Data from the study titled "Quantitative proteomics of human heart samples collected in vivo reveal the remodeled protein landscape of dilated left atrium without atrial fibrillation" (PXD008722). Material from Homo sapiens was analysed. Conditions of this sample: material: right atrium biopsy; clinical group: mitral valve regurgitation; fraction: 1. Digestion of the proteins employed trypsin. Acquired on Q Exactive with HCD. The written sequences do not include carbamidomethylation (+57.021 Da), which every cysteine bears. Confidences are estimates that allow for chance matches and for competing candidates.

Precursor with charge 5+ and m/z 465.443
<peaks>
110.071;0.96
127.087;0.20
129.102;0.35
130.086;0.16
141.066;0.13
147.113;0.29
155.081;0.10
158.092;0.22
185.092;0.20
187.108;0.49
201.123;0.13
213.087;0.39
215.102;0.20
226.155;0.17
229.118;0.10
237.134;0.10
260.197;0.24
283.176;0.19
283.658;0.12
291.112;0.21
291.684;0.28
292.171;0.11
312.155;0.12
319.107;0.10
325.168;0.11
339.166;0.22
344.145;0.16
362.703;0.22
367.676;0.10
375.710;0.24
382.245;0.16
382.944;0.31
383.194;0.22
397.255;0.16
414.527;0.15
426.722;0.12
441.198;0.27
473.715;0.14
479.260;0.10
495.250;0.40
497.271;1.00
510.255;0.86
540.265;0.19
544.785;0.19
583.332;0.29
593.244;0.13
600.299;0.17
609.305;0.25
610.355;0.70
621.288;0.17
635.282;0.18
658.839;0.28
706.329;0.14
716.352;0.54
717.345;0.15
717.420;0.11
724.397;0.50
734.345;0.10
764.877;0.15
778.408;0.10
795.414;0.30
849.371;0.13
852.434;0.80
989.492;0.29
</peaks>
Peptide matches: {"GPKVDINAPDVEVHGPDWHLK": 0.99}
Calculated mass: 2322.1757 Da; Organism: Homo sapiens; Precursor neutral mass: 2322.179 Da
Marked peaks: b5 at 497.271, imm. H at 110.071, y7 at 852.434, b6 at 610.355, y12(2+) at 716.352, b7 at 724.397, int VD-CO at 187.108, y8(2+) at 495.250, int PD at 213.087, y1-H2O at 129.102, y6 at 795.414, y4 at 583.332, y1 at 147.113, y8 at 989.492, y11(2+) at 658.839, int PDVE at 441.198, y10(2+) at 609.305, y2 at 260.197, int APDV at 383.194, b7(2+) at 362.703, a2 at 127.087, int VD at 215.102, int PD-CO at 185.092, b3 at 283.176, int PDVEV at 540.265, y9(2+) at 544.785, int PK at 226.155, y10-H2O(2+) at 600.299, y3 at 397.255, int DVE at 344.145, y1-NH3 at 130.086, b4 at 382.245, int DI-CO at 201.123, int PDV at 312.155, y4-NH3(2+) at 283.658, y7(2+) at 426.722, y4(2+) at 292.171, b2 at 155.081, b5-H2O at 479.260, b8-NH3 at 778.408, int DI at 229.118, int VH at 237.134